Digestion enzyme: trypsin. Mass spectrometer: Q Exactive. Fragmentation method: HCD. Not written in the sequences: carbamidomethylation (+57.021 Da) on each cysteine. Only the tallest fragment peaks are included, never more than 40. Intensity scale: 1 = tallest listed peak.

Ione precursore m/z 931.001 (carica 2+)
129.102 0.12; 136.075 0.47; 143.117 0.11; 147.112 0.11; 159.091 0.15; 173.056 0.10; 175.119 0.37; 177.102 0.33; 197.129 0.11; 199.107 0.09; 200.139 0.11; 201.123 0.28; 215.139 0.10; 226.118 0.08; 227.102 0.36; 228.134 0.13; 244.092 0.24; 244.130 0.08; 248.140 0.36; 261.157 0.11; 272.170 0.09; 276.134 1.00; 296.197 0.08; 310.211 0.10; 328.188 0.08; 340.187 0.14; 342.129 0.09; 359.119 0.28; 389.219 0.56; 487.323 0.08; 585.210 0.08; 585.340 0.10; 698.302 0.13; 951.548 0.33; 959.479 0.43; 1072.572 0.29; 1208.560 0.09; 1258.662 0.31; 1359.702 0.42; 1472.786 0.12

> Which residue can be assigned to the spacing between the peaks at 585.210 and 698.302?
The difference is 113.092, which corresponds to leucine or isoleucine (L/I), residue mass 113.084.

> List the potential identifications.
N[+0.9840]GADPELLVYTVTLINK
Confidence: fairly high, 95%

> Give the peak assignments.
136.075 immonium Y
951.548 y8
359.119 b4
244.092 b3
340.187 internal PEL
698.302 b7
129.102 y1-H2O
261.157 y2
147.112 y1
173.056 b2
342.129 internal DPE
585.210 b6
487.323 y4
244.130 y2-NH3

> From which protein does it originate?
FH1/FH2 domain-containing protein 1 (FHOD1, Q9Y613), residues 267 to 283.